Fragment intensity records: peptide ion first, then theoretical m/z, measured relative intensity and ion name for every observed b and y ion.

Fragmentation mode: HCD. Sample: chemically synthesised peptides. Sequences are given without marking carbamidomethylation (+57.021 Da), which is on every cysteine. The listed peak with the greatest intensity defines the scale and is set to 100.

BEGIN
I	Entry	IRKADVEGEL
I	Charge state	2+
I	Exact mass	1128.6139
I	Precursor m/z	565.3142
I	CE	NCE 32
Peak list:
132.1019: 43 y1
261.1445: 4 y2
270.1924: 9 b2
292.6794: 10 b5^2
318.1660: 7 y3
342.2136: 10 b6^2
398.2874: 5 b3
406.7349: 27 b7^2
435.2456: 35 b8^2
469.3245: 8 b4
499.7669: 62 b9^2
508.7722: 17 y9^2
584.3515: 83 b5
683.4199: 38 b6
812.4625: 100 b7
860.4360: 5 y8
869.4839: 72 b8
998.5266: 57 b9
1016.5371: 9 y9
END

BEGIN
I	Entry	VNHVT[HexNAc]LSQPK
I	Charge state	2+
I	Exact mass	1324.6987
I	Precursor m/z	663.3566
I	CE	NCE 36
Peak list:
147.1128: 11 y1
244.1656: 100 y2
351.1775: 77 b3
450.2459: 25 b4
459.2562: 55 y4
END

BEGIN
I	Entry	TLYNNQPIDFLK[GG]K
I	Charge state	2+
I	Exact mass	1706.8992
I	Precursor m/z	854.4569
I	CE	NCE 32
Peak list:
147.1128: 5 y1
215.1390: 27 b2
378.2024: 4 b3
389.2507: 55 y2
492.2453: 4 b4
502.3347: 15 y3
606.2882: 6 b5
608.8379: 4 y9^2
649.4032: 19 y4
734.3468: 7 b6
764.4301: 19 y5
877.5142: 4 y6
974.5670: 100 y7
1102.6255: 4 y8
1216.6685: 14 y9
1330.7114: 10 y10
1493.7747: 6 y11
END

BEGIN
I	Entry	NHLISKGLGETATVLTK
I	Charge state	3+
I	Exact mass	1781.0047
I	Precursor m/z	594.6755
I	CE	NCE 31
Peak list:
147.1128: 21 y1
248.1605: 26 y2
347.2057: 3 b6^2
361.2445: 28 y3
367.2263: 3 y7^2
375.7165: 6 b7^2
432.2585: 17 b8^2
460.3130: 12 y4
460.7693: 6 b9^2
525.2905: 8 b10^2
561.3607: 24 y5
575.8144: 5 b11^2
632.3978: 29 y6
661.8568: 6 b13^2
693.4042: 20 b6
709.4167: 6 y14^2
733.4454: 62 y7
750.4257: 20 b7
818.4568: 6 b16^2
834.4882: 4 y16^2
862.4880: 24 y8
863.5098: 17 b8
919.5095: 100 y9
1032.5935: 10 y10
1049.5739: 5 b10
1089.6150: 17 y11
END

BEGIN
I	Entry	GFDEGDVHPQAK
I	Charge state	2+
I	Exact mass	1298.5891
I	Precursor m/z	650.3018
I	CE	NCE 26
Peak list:
147.1128: 10 y1
205.0972: 23 b2
218.1499: 10 y2
320.1241: 33 b3
346.2085: 3 y3
426.2221: 7 y8^2
443.2613: 100 y4
449.1667: 10 b4
490.7434: 23 y9^2
548.2569: 53 y10^2
580.3202: 30 y5
621.2151: 10 b6
621.7911: 10 y11^2
679.3886: 23 y6
720.2835: 10 b7
794.4155: 13 y7
851.4370: 50 y8
857.3424: 50 b8
980.4796: 23 y9
1082.4537: 7 b10
1095.5065: 40 y10
1153.4908: 10 b11
END

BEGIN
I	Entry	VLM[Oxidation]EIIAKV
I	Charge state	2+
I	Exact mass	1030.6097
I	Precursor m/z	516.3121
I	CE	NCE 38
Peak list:
118.0863: 20 y1
213.1598: 67 b2
246.1812: 100 y2
317.2183: 83 y3
360.1952: 20 b3
410.2359: 5 y7^2
430.3024: 47 y4
466.7779: 8 y8^2
489.2378: 35 b4
543.3865: 26 y5
602.3218: 12 b5
672.4291: 29 y6
819.4645: 42 y7
932.5485: 12 y8
END

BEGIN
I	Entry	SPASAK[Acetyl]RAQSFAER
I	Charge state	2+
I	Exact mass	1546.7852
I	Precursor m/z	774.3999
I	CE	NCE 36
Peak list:
175.1190: 100 y1
185.0921: 40 b2
256.1292: 39 b3
304.1616: 7 y2
343.1612: 7 b4
375.1987: 8 y3
609.2991: 20 y5
646.8389: 10 y11^2
730.8839: 10 y13^2
737.3577: 8 y6
740.4050: 8 b7
808.3948: 45 y7
1244.6382: 9 b12
1373.6808: 50 b13
END

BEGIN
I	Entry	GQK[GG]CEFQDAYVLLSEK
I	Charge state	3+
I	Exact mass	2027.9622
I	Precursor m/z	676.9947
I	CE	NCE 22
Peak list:
147.1128: 9 y1
186.0873: 26 b2
276.1554: 5 y2
344.7156: 5 y6^2
363.1874: 49 y3
426.2473: 10 y7^2
428.2252: 27 b3
432.6871: 13 b6^2
476.2715: 35 y4
496.7164: 31 b7^2
519.2793: 3 y9^2
554.2299: 31 b8^2
583.3086: 17 y10^2
588.2559: 8 b4
589.3555: 74 y5
589.7484: 41 b9^2
656.8428: 7 y11^2
688.4240: 89 y6
717.2985: 22 b5
720.8143: 24 b11^2
777.3563: 14 b12^2
801.3795: 16 y13^2
833.8983: 8 b13^2
851.4873: 100 y7
864.3669: 25 b6
922.4484: 63 y14^2
992.4254: 10 b7
1037.5514: 93 y9
1107.4524: 5 b8
1165.6100: 18 y10
1178.4895: 17 b9
1341.5529: 6 b10
END

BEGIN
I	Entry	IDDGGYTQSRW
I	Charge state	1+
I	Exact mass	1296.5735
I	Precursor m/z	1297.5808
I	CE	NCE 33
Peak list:
205.0972: 2 y1
361.1983: 4 y2
448.2303: 5 y3
458.1881: 2 b5
576.2889: 3 y4
621.2515: 4 b6
677.3365: 3 y5
722.2991: 2 b7
840.3999: 2 y6
850.3577: 2 b8
897.4213: 2 y7
954.4428: 100 y8
1069.4697: 59 y9
1093.4908: 10 b10
1184.4967: 2 y10
END